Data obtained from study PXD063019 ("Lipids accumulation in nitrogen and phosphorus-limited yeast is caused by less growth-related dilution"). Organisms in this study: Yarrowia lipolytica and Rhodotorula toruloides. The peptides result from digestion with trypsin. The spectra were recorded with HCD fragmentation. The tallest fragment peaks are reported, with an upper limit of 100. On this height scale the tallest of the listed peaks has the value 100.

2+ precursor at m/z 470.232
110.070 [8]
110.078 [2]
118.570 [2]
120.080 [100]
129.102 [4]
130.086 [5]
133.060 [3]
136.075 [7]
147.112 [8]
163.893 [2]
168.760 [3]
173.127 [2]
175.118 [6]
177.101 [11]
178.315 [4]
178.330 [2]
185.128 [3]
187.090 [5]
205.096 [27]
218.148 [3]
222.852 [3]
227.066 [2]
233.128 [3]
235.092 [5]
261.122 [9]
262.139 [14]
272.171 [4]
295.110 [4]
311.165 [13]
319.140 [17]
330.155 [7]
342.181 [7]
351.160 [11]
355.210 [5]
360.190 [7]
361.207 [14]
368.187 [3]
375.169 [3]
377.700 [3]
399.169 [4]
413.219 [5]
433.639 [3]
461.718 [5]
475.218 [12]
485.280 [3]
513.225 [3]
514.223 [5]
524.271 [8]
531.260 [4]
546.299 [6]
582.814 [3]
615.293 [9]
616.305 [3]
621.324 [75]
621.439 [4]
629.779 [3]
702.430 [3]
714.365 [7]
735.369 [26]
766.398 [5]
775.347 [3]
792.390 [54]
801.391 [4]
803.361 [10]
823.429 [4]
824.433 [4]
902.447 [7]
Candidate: FGNPYVDK
Match confidence: 99%
Modifications: none; Molecular formula: C44H62N10O13; Monoisotopic mass: 938.4498 Da; Intensity explained: 69%; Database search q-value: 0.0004; Measured neutral mass: 938.449 Da; Stretches of unproven order: none
Interpreted peaks:
| m/z | ion |
|---|---|
| 120.080 | imm F |
| 621.324 | y5 |
| 792.390 | y7 |
| 205.096 | b2 |
| 735.369 | y6 |
| 319.140 | b3 |
| 361.207 | y3 |
| 262.139 | y2 |
| 311.165 | y5^2 |
| 475.218 | internal PYVD |
| 177.101 | a2 |
| 261.122 | internal PY |
| 147.112 | y1 |
| 524.271 | y4 |
| 360.190 | internal PYV |
| 136.075 | imm Y |
| 130.086 | y1-NH3 |
| 461.718 | p-NH3^2 |
| 129.102 | y1-H2O |
| 399.169 | b4-NH3 |
| 368.187 | y6^2 |
| 775.347 | b7-H2O |
| 233.128 | internal PY-CO |